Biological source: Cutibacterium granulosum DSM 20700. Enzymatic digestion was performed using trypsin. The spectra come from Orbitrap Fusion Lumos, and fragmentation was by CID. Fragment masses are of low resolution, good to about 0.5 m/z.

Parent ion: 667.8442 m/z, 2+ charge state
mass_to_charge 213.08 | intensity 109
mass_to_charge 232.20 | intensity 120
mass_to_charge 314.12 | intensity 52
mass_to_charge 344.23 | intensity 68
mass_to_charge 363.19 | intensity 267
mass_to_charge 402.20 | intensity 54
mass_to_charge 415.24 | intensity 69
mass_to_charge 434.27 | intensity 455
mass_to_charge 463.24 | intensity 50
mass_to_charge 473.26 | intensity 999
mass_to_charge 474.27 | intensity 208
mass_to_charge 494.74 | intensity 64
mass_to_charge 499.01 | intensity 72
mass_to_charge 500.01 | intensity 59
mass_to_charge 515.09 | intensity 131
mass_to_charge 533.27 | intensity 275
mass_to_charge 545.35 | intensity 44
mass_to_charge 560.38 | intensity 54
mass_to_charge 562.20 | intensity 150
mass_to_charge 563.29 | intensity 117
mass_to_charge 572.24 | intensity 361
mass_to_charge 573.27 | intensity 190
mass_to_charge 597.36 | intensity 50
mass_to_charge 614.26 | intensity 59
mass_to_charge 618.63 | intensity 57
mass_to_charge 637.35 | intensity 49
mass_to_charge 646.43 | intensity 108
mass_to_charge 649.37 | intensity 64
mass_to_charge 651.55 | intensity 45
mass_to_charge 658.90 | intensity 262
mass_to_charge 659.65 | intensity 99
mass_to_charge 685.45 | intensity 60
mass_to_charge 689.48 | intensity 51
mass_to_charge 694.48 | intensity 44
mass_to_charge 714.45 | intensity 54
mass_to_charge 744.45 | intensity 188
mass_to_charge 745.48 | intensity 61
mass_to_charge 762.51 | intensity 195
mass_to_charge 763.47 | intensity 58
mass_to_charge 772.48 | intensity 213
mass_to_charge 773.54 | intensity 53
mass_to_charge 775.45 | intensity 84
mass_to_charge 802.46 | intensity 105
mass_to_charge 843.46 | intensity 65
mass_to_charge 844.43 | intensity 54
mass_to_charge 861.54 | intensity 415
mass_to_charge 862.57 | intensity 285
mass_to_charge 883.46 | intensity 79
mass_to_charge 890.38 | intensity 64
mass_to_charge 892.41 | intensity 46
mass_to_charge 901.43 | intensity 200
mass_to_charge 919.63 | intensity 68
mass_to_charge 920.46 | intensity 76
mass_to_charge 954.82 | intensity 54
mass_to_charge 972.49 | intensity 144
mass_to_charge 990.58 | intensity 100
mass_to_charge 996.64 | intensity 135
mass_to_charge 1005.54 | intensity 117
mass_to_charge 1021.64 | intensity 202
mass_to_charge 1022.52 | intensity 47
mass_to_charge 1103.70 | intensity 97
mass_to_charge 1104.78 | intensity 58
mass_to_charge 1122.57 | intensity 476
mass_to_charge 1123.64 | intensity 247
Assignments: 213.08 -> b2; 232.20 -> y2; 314.12 -> b3; 363.19 -> y3; 434.27 -> y4; 533.27 -> y5; 560.38 -> b5; 646.43 -> y6; 658.90 -> parent-H2O++; 775.45 -> y7; 802.46 -> b7; 883.46 -> b8-H2O; 890.38 -> y8; 901.43 -> b8; 972.49 -> b9; 1103.70 -> b10; 1104.78 -> b10 isotope; 1122.57 -> y10; 1123.64 -> y10 isotope
Peptide candidates:
1. VITMDELVAMGR, probability 0.99
Modified residues: none
Formula: C56H99N15O18S2
Calculated mass: 1333.6734 Da
Bond coverage: 9 of 11
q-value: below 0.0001
Measured neutral mass: 1333.674 Da
Residues the ladder does not order: V1-I2, G11-R12